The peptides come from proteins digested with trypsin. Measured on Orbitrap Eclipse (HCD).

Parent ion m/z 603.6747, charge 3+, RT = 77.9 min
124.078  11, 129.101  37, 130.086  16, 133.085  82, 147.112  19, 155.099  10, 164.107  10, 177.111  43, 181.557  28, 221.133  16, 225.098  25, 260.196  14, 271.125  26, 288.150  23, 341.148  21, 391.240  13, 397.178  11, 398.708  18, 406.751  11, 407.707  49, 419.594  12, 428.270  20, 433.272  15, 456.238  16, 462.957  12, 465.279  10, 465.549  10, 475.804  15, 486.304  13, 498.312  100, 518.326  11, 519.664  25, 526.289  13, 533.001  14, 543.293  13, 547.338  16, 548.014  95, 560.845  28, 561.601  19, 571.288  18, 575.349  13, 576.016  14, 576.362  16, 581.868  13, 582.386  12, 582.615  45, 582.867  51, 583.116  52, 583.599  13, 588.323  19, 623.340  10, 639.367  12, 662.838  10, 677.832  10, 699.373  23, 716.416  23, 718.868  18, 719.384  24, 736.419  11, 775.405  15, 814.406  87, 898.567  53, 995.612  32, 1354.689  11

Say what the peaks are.
147.112 = y1 +K; 260.196 = y2 +L; 898.567 = y8; 995.612 = y9 +P; 498.312 = y9++; 288.150 = b2 +MR; 571.288 = b4 +PW; 699.373 = b5 +K; 814.406 = b6 +D; 407.707 = b6++; 456.238 = b7++ +P; 718.868 = b12++; 775.405 = b13++ +L; 129.101 = y1-H2O; 130.086 = y1-NH3; 271.125 = b2-NH3; 526.289 = PSDLL internal; 623.340 = PPSDLL internal

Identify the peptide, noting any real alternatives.
1) MRPWKDPPSDLLLLK: very strong, 99%